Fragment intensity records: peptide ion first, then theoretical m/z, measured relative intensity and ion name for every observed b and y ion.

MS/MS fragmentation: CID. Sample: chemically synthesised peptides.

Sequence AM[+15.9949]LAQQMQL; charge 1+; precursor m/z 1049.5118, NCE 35
m/z=332.164 intensity=10 assignment=b3, m/z=391.201 intensity=10 assignment=y3, m/z=403.201 intensity=40 assignment=b4, m/z=519.260 intensity=70 assignment=y4, m/z=531.260 intensity=110 assignment=b5,
m/z=647.318 intensity=170 assignment=y5, m/z=659.318 intensity=370 assignment=b6, m/z=718.355 intensity=100 assignment=y6, m/z=790.359 intensity=809 assignment=b7, m/z=831.439 intensity=170 assignment=y7,
m/z=918.417 intensity=999 assignment=b8, m/z=978.475 intensity=10 assignment=y8

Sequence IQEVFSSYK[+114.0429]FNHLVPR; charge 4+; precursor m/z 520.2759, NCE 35
m/z=175.119 intensity=30 assignment=y1, m/z=207.799 intensity=70 assignment=y5+++, m/z=242.150 intensity=460 assignment=b2, m/z=242.666 intensity=90 assignment=y4++, m/z=272.172 intensity=170 assignment=y2,
m/z=311.195 intensity=60 assignment=y5++, m/z=368.217 intensity=120 assignment=y6++, m/z=371.240 intensity=480 assignment=y3, m/z=375.549 intensity=110 assignment=y8+++, m/z=429.903 intensity=430 assignment=y9+++,
m/z=441.751 intensity=440 assignment=y7++, m/z=458.914 intensity=370 assignment=y10+++, m/z=470.261 intensity=999 assignment=b4, m/z=484.324 intensity=260 assignment=y4, m/z=487.925 intensity=529 assignment=y11+++,
m/z=532.260 intensity=60 assignment=b12+++, m/z=536.948 intensity=529 assignment=y12+++, m/z=562.820 intensity=569 assignment=y8++, m/z=569.954 intensity=310 assignment=b13+++, m/z=598.801 intensity=30 assignment=b9++,
m/z=602.977 intensity=30 assignment=b14+++, m/z=612.985 intensity=989 assignment=y14+++, m/z=617.329 intensity=280 assignment=b5, m/z=621.383 intensity=40 assignment=y5, m/z=635.328 intensity=60 assignment=b15+++,
m/z=644.352 intensity=979 assignment=y9++, m/z=655.671 intensity=739 assignment=y15+++, m/z=672.335 intensity=60 assignment=b10++, m/z=687.867 intensity=559 assignment=y10++, m/z=704.361 intensity=30 assignment=b6,
m/z=729.357 intensity=20 assignment=b11++, m/z=731.383 intensity=579 assignment=y11++, m/z=735.426 intensity=30 assignment=y6, m/z=791.393 intensity=50 assignment=b7, m/z=797.886 intensity=40 assignment=b12++,
m/z=804.918 intensity=699 assignment=y12++, m/z=854.452 intensity=100 assignment=y13++, m/z=882.494 intensity=20 assignment=y7, m/z=918.973 intensity=20 assignment=y14++

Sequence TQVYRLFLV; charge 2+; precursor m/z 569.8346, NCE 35
m/z=230.114 intensity=130 assignment=b2, m/z=231.170 intensity=100 assignment=y2, m/z=329.182 intensity=50 assignment=b3, m/z=378.239 intensity=30 assignment=y3, m/z=381.219 intensity=130 assignment=b6++,
m/z=454.753 intensity=160 assignment=b7++, m/z=491.323 intensity=50 assignment=y4, m/z=492.245 intensity=60 assignment=b4, m/z=511.295 intensity=999 assignment=b8++, m/z=519.311 intensity=50 assignment=y8++,
m/z=647.424 intensity=40 assignment=y5, m/z=648.346 intensity=50 assignment=b5, m/z=761.430 intensity=110 assignment=b6, m/z=810.487 intensity=180 assignment=y6, m/z=908.499 intensity=300 assignment=b7,
m/z=909.556 intensity=460 assignment=y7, m/z=1021.583 intensity=70 assignment=b8

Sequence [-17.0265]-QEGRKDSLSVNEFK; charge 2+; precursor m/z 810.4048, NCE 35
m/z=294.181 intensity=270 assignment=y2, m/z=298.103 intensity=20 assignment=b3, m/z=392.683 intensity=30 assignment=b7++, m/z=423.224 intensity=60 assignment=y3, m/z=449.225 intensity=10 assignment=b8++,
m/z=454.204 intensity=130 assignment=b4, m/z=462.245 intensity=10 assignment=y8++, m/z=492.741 intensity=20 assignment=b9++, m/z=519.759 intensity=40 assignment=y9++, m/z=537.267 intensity=260 assignment=y4,
m/z=542.275 intensity=40 assignment=b10++, m/z=582.299 intensity=180 assignment=b5, m/z=583.806 intensity=70 assignment=y10++, m/z=599.297 intensity=130 assignment=b11++, m/z=636.335 intensity=120 assignment=y5,
m/z=661.857 intensity=40 assignment=y11++, m/z=663.818 intensity=160 assignment=b12++, m/z=690.367 intensity=360 assignment=y12++, m/z=697.326 intensity=999 assignment=b6, m/z=723.367 intensity=480 assignment=y6,
m/z=737.352 intensity=400 assignment=b13++, m/z=784.358 intensity=140 assignment=b7, m/z=836.451 intensity=50 assignment=y7, m/z=897.442 intensity=300 assignment=b8, m/z=923.483 intensity=709 assignment=y8,
m/z=984.474 intensity=130 assignment=b9, m/z=1038.510 intensity=130 assignment=y9, m/z=1083.543 intensity=400 assignment=b10, m/z=1166.605 intensity=80 assignment=y10, m/z=1197.586 intensity=240 assignment=b11,
m/z=1326.628 intensity=629 assignment=b12, m/z=1473.697 intensity=90 assignment=b13

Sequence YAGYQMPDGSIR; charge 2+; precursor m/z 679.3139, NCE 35
m/z=235.108 intensity=50 assignment=b2, m/z=288.203 intensity=20 assignment=y2, m/z=292.129 intensity=110 assignment=b3, m/z=322.672 intensity=20 assignment=y6++, m/z=375.235 intensity=10 assignment=y3,
m/z=388.192 intensity=10 assignment=y7++, m/z=432.257 intensity=110 assignment=y4, m/z=452.221 intensity=30 assignment=y8++, m/z=455.193 intensity=70 assignment=b4, m/z=533.753 intensity=110 assignment=y9++,
m/z=547.283 intensity=30 assignment=y5, m/z=562.264 intensity=80 assignment=y10++, m/z=583.251 intensity=160 assignment=b5, m/z=597.782 intensity=60 assignment=y11++, m/z=644.336 intensity=999 assignment=y6,
m/z=714.292 intensity=280 assignment=b6, m/z=775.377 intensity=529 assignment=y7, m/z=811.344 intensity=10 assignment=b7, m/z=903.435 intensity=420 assignment=y8, m/z=926.371 intensity=40 assignment=b8,
m/z=1066.499 intensity=50 assignment=y9, m/z=1070.425 intensity=20 assignment=b10, m/z=1123.520 intensity=170 assignment=y10, m/z=1183.509 intensity=20 assignment=b11

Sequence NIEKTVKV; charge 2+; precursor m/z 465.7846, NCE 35
m/z=228.134 intensity=340 assignment=b2, m/z=246.181 intensity=149 assignment=y2, m/z=343.198 intensity=21 assignment=b6++, m/z=345.250 intensity=32 assignment=y3, m/z=352.221 intensity=21 assignment=y6++,
m/z=357.177 intensity=117 assignment=b3, m/z=407.245 intensity=255 assignment=b7++, m/z=408.763 intensity=213 assignment=y7++, m/z=446.297 intensity=117 assignment=y4, m/z=485.272 intensity=11 assignment=b4,
m/z=574.392 intensity=202 assignment=y5, m/z=586.320 intensity=510 assignment=b5, m/z=685.388 intensity=287 assignment=b6, m/z=703.435 intensity=999 assignment=y6, m/z=813.483 intensity=53 assignment=b7,
m/z=816.519 intensity=11 assignment=y7

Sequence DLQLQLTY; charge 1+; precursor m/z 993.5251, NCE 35
m/z=357.177 intensity=60 assignment=b3, m/z=470.261 intensity=120 assignment=b4, m/z=524.271 intensity=60 assignment=y4, m/z=598.320 intensity=150 assignment=b5, m/z=637.356 intensity=40 assignment=y5,
m/z=711.404 intensity=679 assignment=b6, m/z=765.414 intensity=30 assignment=y6, m/z=812.451 intensity=999 assignment=b7

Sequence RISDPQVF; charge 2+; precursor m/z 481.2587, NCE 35
m/z=166.086 intensity=80 assignment=y1, m/z=265.155 intensity=50 assignment=y2, m/z=349.185 intensity=50 assignment=b6++, m/z=398.719 intensity=999 assignment=b7++, m/z=472.251 intensity=130 assignment=b4,
m/z=490.266 intensity=30 assignment=y4, m/z=697.363 intensity=190 assignment=b6, m/z=796.431 intensity=190 assignment=b7

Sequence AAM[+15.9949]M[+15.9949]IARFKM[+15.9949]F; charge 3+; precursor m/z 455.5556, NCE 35
m/z=143.081 intensity=60 assignment=b2, m/z=166.086 intensity=50 assignment=y1, m/z=290.117 intensity=20 assignment=b3, m/z=294.646 intensity=10 assignment=y4++, m/z=313.122 intensity=30 assignment=y2,
m/z=372.697 intensity=30 assignment=y5++, m/z=389.191 intensity=30 assignment=b7++, m/z=408.215 intensity=380 assignment=y6++, m/z=437.152 intensity=80 assignment=b4, m/z=441.217 intensity=30 assignment=y3,
m/z=464.757 intensity=40 assignment=y7++, m/z=526.773 intensity=30 assignment=b9++, m/z=538.275 intensity=200 assignment=y8++, m/z=550.236 intensity=20 assignment=b5, m/z=588.285 intensity=20 assignment=y4,
m/z=600.290 intensity=70 assignment=b10++, m/z=611.793 intensity=999 assignment=y9++, m/z=647.311 intensity=150 assignment=y10++, m/z=744.386 intensity=20 assignment=y5

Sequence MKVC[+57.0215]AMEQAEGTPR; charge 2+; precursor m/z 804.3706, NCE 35
m/z=260.143 intensity=170 assignment=b2, m/z=272.172 intensity=210 assignment=y2, m/z=359.211 intensity=300 assignment=b3, m/z=373.219 intensity=100 assignment=y3, m/z=430.241 intensity=420 assignment=y4,
m/z=489.714 intensity=20 assignment=b8++, m/z=509.735 intensity=10 assignment=y9++, m/z=519.242 intensity=70 assignment=b4, m/z=525.232 intensity=10 assignment=b9++, m/z=545.253 intensity=30 assignment=y10++,
m/z=559.283 intensity=260 assignment=y5, m/z=590.279 intensity=130 assignment=b5, m/z=618.265 intensity=60 assignment=b11++, m/z=625.269 intensity=30 assignment=y11++, m/z=630.321 intensity=400 assignment=y6,
m/z=674.803 intensity=40 assignment=y12++, m/z=721.319 intensity=210 assignment=b6, m/z=738.850 intensity=270 assignment=y13++, m/z=758.379 intensity=539 assignment=y7, m/z=850.362 intensity=200 assignment=b7,
m/z=887.422 intensity=599 assignment=y8, m/z=978.421 intensity=160 assignment=b8, m/z=1018.462 intensity=619 assignment=y9, m/z=1049.458 intensity=170 assignment=b9, m/z=1089.499 intensity=569 assignment=y10,
m/z=1178.500 intensity=370 assignment=b10, m/z=1235.522 intensity=110 assignment=b11, m/z=1249.530 intensity=999 assignment=y11, m/z=1336.569 intensity=290 assignment=b12, m/z=1348.598 intensity=769 assignment=y12,
m/z=1433.622 intensity=10 assignment=b13

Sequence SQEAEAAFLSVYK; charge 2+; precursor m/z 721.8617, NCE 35
m/z=216.098 intensity=120 assignment=b2, m/z=310.176 intensity=170 assignment=y2, m/z=345.140 intensity=140 assignment=b3, m/z=409.245 intensity=190 assignment=y3, m/z=416.178 intensity=180 assignment=b4,
m/z=496.277 intensity=999 assignment=y4, m/z=545.220 intensity=240 assignment=b5, m/z=609.361 intensity=290 assignment=y5, m/z=614.316 intensity=30 assignment=y11++, m/z=616.257 intensity=440 assignment=b6,
m/z=687.294 intensity=380 assignment=b7, m/z=756.429 intensity=699 assignment=y6, m/z=827.466 intensity=599 assignment=y7, m/z=834.363 intensity=240 assignment=b8, m/z=898.503 intensity=679 assignment=y8,
m/z=947.447 intensity=699 assignment=b9, m/z=1027.546 intensity=609 assignment=y9, m/z=1034.479 intensity=250 assignment=b10, m/z=1098.583 intensity=529 assignment=y10, m/z=1133.547 intensity=60 assignment=b11,
m/z=1227.626 intensity=919 assignment=y11, m/z=1296.611 intensity=150 assignment=b12